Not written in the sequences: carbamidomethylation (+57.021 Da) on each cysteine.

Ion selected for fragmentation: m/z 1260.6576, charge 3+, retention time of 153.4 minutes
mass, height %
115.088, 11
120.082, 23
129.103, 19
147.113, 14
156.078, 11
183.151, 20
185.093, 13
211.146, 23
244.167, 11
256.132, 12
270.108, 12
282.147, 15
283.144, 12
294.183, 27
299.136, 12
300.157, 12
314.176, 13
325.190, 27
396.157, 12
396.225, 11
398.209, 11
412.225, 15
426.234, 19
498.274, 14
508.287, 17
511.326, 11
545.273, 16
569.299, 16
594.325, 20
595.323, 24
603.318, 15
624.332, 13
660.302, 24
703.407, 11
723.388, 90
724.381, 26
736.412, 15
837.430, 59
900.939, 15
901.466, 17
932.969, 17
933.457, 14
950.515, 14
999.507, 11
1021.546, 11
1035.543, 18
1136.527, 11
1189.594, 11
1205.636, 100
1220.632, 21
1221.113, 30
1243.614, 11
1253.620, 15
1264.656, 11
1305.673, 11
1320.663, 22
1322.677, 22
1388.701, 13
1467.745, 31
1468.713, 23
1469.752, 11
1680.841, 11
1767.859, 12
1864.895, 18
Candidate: SSIPTTPVQSPNLPAPITNPSGGVFDPSAINPQGFFK
Conf.: 0.90
Bonds covered: 13 of 36
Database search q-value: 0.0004
From protein: Endonuclease (CAALFM_C500280CA, Q5A4X9)
Protein's organism: Candida albicans
Measured neutral mass: 3778.951 Da
Order taken from the database: S1-N19, G22-V24, P27-S28, P32-Q33, G34-F35
Interpreted peaks: 147.113 is y1; 294.183 is y2; 498.274 is y4; 723.388 is y6; 837.430 is y7; 950.515 is y8; 1021.546 is y9; 1205.636 is y11; 603.318 is y11²⁺; 1320.663 is y12; 1467.745 is y13; 1680.841 is y16; 1767.859 is y17; 932.969 is y18²⁺; 129.103 is y1-H2O; 594.325 is y11-H2O²⁺; 1220.632 is y24-H2O²⁺; 1221.113 is y24-NH3²⁺; 569.299 is b6-H2O; 1305.673 is b13-NH3; 183.151 is internal-IP-CO; 185.093 is internal-SP; 211.146 is internal-IP; 256.132 is internal-PSA; 282.147 is internal-PTT-H2O; 299.136 is internal-SPN; 300.157 is internal-PTT; 325.190 is internal-PVQ; 396.225 is internal-NLPA; 426.234 is internal-TPVQ; 545.273 is internal-PSGGVF; 120.082 is immonium F

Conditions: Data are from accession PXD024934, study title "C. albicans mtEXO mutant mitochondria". The sample was sourced from Candida albicans. Sample conditions: material: isolated mitochondria; extract: FASP trypsin digest. Protein digestion was performed with trypsin. Measured on LTQ Orbitrap Elite (HCD).